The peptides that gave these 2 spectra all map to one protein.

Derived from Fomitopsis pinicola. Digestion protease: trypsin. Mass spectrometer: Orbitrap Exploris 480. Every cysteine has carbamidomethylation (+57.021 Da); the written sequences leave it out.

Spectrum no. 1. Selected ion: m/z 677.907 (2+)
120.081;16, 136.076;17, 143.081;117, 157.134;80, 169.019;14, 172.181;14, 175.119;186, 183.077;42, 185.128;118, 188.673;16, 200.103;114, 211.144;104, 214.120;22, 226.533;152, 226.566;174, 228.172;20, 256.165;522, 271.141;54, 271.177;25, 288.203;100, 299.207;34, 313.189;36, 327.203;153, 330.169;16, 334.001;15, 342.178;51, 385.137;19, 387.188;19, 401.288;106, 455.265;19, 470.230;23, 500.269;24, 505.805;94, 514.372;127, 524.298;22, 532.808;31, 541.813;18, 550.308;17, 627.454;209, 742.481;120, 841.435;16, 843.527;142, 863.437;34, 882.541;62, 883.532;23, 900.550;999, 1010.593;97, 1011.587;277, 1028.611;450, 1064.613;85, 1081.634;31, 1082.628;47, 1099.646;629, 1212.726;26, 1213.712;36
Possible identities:
1. AAIAQGTDIIIIR [near certain]
What each peak is:
120.081;16 none, 136.076;17 none, 143.081;117 b2+, 157.134;80 internal-AI-CO, 169.019;14 none, 172.181;14 none, 175.119;186 y1+, 183.077;42 none, 185.128;118 internal-AI, 188.673;16 none, 200.103;114 internal-AQ, 211.144;104 none, 214.120;22 none, 226.533;152 none, 226.566;174 none, 228.172;20 a3+, 256.165;522 b3+, 271.141;54 none, 271.177;25 y2-NH3+, 288.203;100 y2+, 299.207;34 a4+, 313.189;36 internal-IAQ, 327.203;153 b4+, 330.169;16 none, 334.001;15 none, 342.178;51 none, 385.137;19 none, 387.188;19 internal-GTDI, 401.288;106 y3+, 455.265;19 b5+, 470.230;23 none, 500.269;24 none, 505.805;94 y9-H2O++, 514.372;127 y4+, 524.298;22 none, 532.808;31 none, 541.813;18 y10-NH3++, 550.308;17 none, 627.454;209 y5+, 742.481;120 y6+, 841.435;16 b9+, 843.527;142 y7+, 863.437;34 none, 882.541;62 y8-H2O+, 883.532;23 y8-NH3+, 900.550;999 y8+, 1010.593;97 y9-H2O+, 1011.587;277 y9-NH3+, 1028.611;450 y9+, 1064.613;85 none, 1081.634;31 y10-H2O+, 1082.628;47 y10-NH3+, 1099.646;629 y10+, 1212.726;26 y11+, 1213.712;36 none

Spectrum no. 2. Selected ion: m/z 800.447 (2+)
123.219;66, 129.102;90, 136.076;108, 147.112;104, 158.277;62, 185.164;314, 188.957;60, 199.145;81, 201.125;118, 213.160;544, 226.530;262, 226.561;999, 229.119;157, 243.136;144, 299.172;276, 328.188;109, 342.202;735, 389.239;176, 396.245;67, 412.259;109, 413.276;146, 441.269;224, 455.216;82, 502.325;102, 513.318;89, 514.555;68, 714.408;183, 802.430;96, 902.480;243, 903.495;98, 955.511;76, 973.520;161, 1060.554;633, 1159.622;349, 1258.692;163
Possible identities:
1. VLEVVSATSPDIELK [near certain]
What each peak is:
123.219;66 none, 129.102;90 y1-H2O+, 136.076;108 none, 147.112;104 y1+, 158.277;62 none, 185.164;314 a2+, 188.957;60 none, 199.145;81 internal-VV, 201.125;118 internal-EV-CO, 213.160;544 b2+, 226.530;262 none, 226.561;999 none, 229.119;157 internal-EV, 243.136;144 internal-LE, 299.172;276 none, 328.188;109 internal-EVV, 342.202;735 b3+, 389.239;176 y3+, 396.245;67 none, 412.259;109 none, 413.276;146 a4+, 441.269;224 b4+, 455.216;82 internal-PDIE, 502.325;102 y4+, 513.318;89 none, 514.555;68 none, 714.408;183 y6+, 802.430;96 none, 902.480;243 y8+, 903.495;98 none, 955.511;76 y9-H2O+, 973.520;161 y9+, 1060.554;633 y10+, 1159.622;349 y11+, 1258.692;163 y12+

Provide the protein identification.
3-isopropylmalate dehydrogenase (FOMPIDRAFT_1025558, S8FBQ9, Fomitopsis schrenkii).

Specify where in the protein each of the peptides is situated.
VLEVVSATSPDIELK (27-41), AAIAQGTDIIIIR (126-138).

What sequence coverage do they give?
Coverage 7% (28/384 residues).